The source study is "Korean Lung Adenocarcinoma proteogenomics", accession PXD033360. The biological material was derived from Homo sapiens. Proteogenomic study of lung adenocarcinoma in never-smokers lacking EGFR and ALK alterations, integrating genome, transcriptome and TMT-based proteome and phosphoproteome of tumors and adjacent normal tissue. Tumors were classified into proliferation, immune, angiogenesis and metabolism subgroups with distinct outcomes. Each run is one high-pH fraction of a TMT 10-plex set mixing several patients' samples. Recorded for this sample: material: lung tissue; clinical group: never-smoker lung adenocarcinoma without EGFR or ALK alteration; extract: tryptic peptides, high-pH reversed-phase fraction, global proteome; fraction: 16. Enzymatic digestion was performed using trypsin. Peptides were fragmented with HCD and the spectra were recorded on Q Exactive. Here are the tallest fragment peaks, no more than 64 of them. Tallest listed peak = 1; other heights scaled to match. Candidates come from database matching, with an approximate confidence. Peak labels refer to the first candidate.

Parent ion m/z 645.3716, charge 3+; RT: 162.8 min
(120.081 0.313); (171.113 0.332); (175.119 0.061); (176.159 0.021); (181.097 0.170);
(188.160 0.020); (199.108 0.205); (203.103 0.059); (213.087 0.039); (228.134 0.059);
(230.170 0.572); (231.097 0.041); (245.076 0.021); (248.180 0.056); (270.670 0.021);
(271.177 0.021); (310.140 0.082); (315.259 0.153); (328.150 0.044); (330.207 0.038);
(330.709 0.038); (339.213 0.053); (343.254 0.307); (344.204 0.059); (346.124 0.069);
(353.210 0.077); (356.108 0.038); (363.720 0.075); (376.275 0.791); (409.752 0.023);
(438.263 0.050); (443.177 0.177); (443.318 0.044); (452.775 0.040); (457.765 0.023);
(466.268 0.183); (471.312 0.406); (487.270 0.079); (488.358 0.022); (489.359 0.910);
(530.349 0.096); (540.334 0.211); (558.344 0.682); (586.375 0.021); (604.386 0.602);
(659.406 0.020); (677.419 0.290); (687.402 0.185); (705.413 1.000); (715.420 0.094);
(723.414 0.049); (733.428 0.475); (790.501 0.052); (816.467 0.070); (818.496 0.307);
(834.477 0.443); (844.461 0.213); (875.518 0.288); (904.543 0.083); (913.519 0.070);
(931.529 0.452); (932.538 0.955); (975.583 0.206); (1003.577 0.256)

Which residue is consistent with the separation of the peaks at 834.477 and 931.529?
Difference 97.052, in line with proline (P) (residue mass 97.053).

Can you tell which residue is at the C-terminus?
Residue: lysine (K).

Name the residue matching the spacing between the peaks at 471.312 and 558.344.
Gap 87.032: serine (S), residue mass 87.032.

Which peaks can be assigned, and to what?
[(120.081, "imm(F)"), (171.113, "int. LG"), (181.097, "int. PT-H2O"), (199.108, "int. PT"), (203.103, "int. TE-CO"), (213.087, "int. TE-H2O"), (228.134, "int. LGG"), (230.170, "intact tag"), (231.097, "int. TE"), (245.076, "int. ED"), (310.140, "int. PTE-H2O"), (315.259, "a1"), (328.150, "int. PTE"), (343.254, "b1"), (346.124, "int. TED"), (376.275, "y1"), (443.177, "int. PTED"), (443.318, "a2"), (466.268, "y6²⁺"), (471.312, "b2"), (489.359, "y2"), (530.349, "a3"), (540.334, "b3-H2O"), (558.344, "b3"), (586.375, "y3-H2O"), (604.386, "y3"), (677.419, "a4"), (687.402, "b4-H2O"), (705.413, "b4"), (715.420, "y4-H2O"), (733.428, "y4"), (790.501, "a5"), (816.467, "y5-H2O"), (818.496, "b5"), (834.477, "y5"), (875.518, "b6"), (904.543, "a7"), (913.519, "y6-H2O"), (931.529, "y6"), (932.538, "b7"), (975.583, "a8"), (1003.577, "b8")]

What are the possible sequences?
{"(+229.16)-IQSFLGGAPTEDLK(+229.16)": "very strong"}

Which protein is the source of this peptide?
Mesothelin (MSLN, Q13421), residues 504 to 517.

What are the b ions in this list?
b1, b2, b3, b4, b5, b6, b7 and b8.